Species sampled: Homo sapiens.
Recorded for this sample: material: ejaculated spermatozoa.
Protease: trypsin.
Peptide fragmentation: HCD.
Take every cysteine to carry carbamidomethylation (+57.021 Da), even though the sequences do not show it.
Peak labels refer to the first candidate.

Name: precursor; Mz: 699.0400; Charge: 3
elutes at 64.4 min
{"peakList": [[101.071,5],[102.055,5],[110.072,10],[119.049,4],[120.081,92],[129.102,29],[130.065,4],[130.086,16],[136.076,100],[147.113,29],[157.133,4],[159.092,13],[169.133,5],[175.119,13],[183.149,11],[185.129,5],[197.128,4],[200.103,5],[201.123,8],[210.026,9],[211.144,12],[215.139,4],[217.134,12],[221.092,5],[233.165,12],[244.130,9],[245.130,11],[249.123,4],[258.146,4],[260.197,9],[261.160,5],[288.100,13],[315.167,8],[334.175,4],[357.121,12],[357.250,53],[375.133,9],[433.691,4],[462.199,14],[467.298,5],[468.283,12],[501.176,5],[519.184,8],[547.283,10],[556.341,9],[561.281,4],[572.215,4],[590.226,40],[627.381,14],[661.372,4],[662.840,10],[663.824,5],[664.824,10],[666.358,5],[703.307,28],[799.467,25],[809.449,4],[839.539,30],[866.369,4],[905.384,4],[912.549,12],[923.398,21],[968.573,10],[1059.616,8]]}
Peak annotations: 136.076 [immonium Y] | 120.081 [immonium F] | 357.250 [y3] | 590.226 [b7] | 147.113 [y1] | 129.102 [y1-H2O] | 703.307 [b8] | 799.467 [y8] | 923.398 [b10] | 130.086 [y1-NH3] | 627.381 [y6] | 288.100 [b3] | 912.549 [y9] | 211.144 [int(PL)] | 357.121 [b4-H2O] | 468.283 [y4-NH3] | 233.165 [int(LF-CO)] | 183.149 [int(PL-CO)] | 260.197 [y2] | 375.133 [b4] | 556.341 [y5] | 244.130 [int(TAA)] | 1059.616 [y10] | 315.167 [int(TAAA)] | 519.184 [b6] | 221.092 [int(YG)] | 101.071 [immonium Q] | 467.298 [y4-H2O] | 185.129 [int(AL)] | 261.160 [int(LF)] | 200.103 [int(AQ)] | 501.176 [b6-H2O] | 197.128 [int(LT-H2O)] | 572.215 [b7-H2O] | 215.139 [int(LT)] | 905.384 [b10-H2O] | 866.369 [b9] | 157.133 [int(AL-CO)] | 334.175 [int(LYG)]
Call: (ac)-MGGSSGALYGLFLTAAAQPLK (90%)
Mods: acetylation on the N-terminus | Chemical formula: C95H151N23O28S | Precursor error: +7.7 ppm | Share of listed intensity explained: 76% | Bonds covered: 15 of 20 | From protein: Triokinase/FMN cyclase (TKFC, Q3LXA3) | Neutral mass: 2094.098 Da | Order taken from the database: M1-G3, S5-G6, T14-A15, A17-Q18